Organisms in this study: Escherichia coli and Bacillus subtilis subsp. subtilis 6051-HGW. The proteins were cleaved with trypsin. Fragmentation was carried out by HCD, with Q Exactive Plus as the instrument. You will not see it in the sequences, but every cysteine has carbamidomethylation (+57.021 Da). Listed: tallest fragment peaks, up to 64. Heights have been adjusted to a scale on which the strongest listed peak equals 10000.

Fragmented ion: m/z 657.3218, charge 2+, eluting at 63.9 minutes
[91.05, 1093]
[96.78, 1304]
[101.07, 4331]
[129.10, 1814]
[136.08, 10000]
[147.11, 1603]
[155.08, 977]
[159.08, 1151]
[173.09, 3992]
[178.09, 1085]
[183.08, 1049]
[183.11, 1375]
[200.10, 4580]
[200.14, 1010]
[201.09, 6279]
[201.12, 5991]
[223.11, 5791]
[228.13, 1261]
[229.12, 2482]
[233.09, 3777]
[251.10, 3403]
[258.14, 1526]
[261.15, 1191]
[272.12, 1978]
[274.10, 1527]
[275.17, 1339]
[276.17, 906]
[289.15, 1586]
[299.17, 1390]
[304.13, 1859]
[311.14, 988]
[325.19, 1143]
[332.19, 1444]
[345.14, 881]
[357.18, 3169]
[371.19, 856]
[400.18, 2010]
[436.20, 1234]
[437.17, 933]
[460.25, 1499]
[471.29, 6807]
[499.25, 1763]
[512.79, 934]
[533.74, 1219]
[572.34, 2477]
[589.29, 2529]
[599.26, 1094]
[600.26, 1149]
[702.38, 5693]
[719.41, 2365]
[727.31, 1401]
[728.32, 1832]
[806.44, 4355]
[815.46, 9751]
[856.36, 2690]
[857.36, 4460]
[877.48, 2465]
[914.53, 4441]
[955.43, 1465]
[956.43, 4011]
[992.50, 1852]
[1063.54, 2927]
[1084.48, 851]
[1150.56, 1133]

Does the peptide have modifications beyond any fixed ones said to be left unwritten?
None to report.

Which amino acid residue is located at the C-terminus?
Lysine, symbol K.

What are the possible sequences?
1) YSADASFTPVQK (high)

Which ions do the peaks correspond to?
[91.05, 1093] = n/a
[96.78, 1304] = n/a
[101.07, 4331] = immonium Q
[129.10, 1814] = y(1)-H2O
[136.08, 10000] = immonium Y
[147.11, 1603] = y(1)
[155.08, 977] = n/a
[159.08, 1151] = n/a
[173.09, 3992] = n/a
[178.09, 1085] = n/a
[183.08, 1049] = n/a
[183.11, 1375] = n/a
[200.10, 4580] = n/a
[200.14, 1010] = n/a
[201.09, 6279] = n/a
[201.12, 5991] = n/a
[223.11, 5791] = a(2)
[228.13, 1261] = n/a
[229.12, 2482] = n/a
[233.09, 3777] = b(2)-H2O
[251.10, 3403] = b(2)
[258.14, 1526] = y(2)-NH3
[261.15, 1191] = n/a
[272.12, 1978] = n/a
[274.10, 1527] = int. SAD
[275.17, 1339] = y(2)
[276.17, 906] = n/a
[289.15, 1586] = n/a
[299.17, 1390] = n/a
[304.13, 1859] = b(3)-H2O
[311.14, 988] = n/a
[325.19, 1143] = int. PVQ
[332.19, 1444] = n/a
[345.14, 881] = int. SADA
[357.18, 3169] = n/a
[371.19, 856] = n/a
[400.18, 2010] = n/a
[436.20, 1234] = n/a
[437.17, 933] = b(4)
[460.25, 1499] = n/a
[471.29, 6807] = y(4)
[499.25, 1763] = n/a
[512.79, 934] = n/a
[533.74, 1219] = n/a
[572.34, 2477] = y(5)
[589.29, 2529] = n/a
[599.26, 1094] = n/a
[600.26, 1149] = n/a
[702.38, 5693] = y(6)-NH3
[719.41, 2365] = y(6)
[727.31, 1401] = n/a
[728.32, 1832] = n/a
[806.44, 4355] = y(7)
[815.46, 9751] = n/a
[856.36, 2690] = n/a
[857.36, 4460] = n/a
[877.48, 2465] = y(8)
[914.53, 4441] = n/a
[955.43, 1465] = n/a
[956.43, 4011] = n/a
[992.50, 1852] = y(9)
[1063.54, 2927] = y(10)
[1084.48, 851] = n/a
[1150.56, 1133] = n/a
Probable second peptide in the scan: AEAQVIIEQANK (2+, m/z 657.36): 201.09 is b(2), 261.15 is y(2), 272.12 is b(3), 332.19 is y(3), 400.18 is b(4), 460.25 is y(4), 499.25 is b(5), 589.29 is y(5), 815.46 is y(7), 914.53 is y(8)